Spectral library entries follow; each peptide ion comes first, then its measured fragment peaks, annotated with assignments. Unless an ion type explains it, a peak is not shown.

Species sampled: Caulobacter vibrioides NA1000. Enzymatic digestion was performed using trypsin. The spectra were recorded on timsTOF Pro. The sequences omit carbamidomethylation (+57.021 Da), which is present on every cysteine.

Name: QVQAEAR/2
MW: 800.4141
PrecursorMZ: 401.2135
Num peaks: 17
210.127 5 b2-H2O
211.110 5 b2-NH3
229.127 3 y2-NH3
246.157 17 y2
278.645 4 y5-H2O++
329.147 4 QAE internal
338.179 6 b3-H2O
339.163 15 b3-NH3
358.170 3 y3-NH3
375.196 16 y3
409.226 4 b4-H2O
429.213 7 y4-NH3
446.236 70 y4
556.281 4 b5
557.267 69 y5-NH3
574.294 100 y5
673.357 24 y6
Reliability: 0.98

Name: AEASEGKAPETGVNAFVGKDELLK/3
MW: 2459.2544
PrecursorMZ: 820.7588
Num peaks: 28
272.125 3 b3
288.116 2 EAS internal
301.147 2 GKD internal
470.192 2 b5-H2O
488.200 4 b5
502.323 2 y4
524.809 2 y9++
598.282 2 PETGVN internal
671.313 8 b14++
726.337 5 b8-H2O
744.352 9 b8
745.447 3 y6
745.911 3 y14++
784.465 1 y7-H2O
802.465 18 y7
901.532 5 y8
958.524 1 y18++
1048.594 4 y9
1119.645 6 y10
1128.517 5 b12
1233.690 10 y11
1412.662 11 b15
1716.914 9 y16
1787.940 6 y17
1973.063 6 y19
2189.125 13 y21
2260.192 9 y22
2460.262 100 precursor
Reliability: 0.99